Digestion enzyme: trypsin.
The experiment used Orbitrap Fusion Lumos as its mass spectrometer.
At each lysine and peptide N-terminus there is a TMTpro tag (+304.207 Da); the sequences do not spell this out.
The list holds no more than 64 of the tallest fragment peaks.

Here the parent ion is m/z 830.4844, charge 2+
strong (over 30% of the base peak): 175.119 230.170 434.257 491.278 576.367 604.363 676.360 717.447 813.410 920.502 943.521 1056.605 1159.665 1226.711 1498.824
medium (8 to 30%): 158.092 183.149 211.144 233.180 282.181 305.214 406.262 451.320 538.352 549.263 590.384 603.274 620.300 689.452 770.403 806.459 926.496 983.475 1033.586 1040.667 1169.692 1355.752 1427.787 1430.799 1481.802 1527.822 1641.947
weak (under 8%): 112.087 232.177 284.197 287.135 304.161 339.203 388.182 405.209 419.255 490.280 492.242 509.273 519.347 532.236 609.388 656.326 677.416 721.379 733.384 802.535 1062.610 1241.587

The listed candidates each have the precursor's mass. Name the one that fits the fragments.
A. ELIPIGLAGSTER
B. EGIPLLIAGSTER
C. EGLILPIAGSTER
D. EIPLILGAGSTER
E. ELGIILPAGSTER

Candidate C, EGLILPIAGSTER.

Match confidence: 99%
Interpreted peaks:
- R-NH3 immonium, 112.087
- y1-NH3, 158.092
- y1, 175.119
- int. LP-CO, 183.149
- int. LP, 211.144
- int. PIA, 282.181
- int. GLI, 284.197
- y2-NH3, 287.135
- y2, 304.161
- tag ion, 305.214
- int. PIAG, 339.203
- y3-NH3, 388.182
- y3, 405.209
- a1, 406.262
- b1, 434.257
- b2, 491.278
- y4, 492.242
- y5-NH3, 532.236
- y5, 549.263
- a3, 576.367
- y6-NH3, 603.274
- b3, 604.363
- y6, 620.300
- a4, 689.452
- b4, 717.447
- y7, 733.384
- y8-NH3, 813.410
- y9-NH3, 926.496
- y9, 943.521
- b7, 1040.667
- y10, 1056.605
- y11, 1169.692
- y12, 1226.711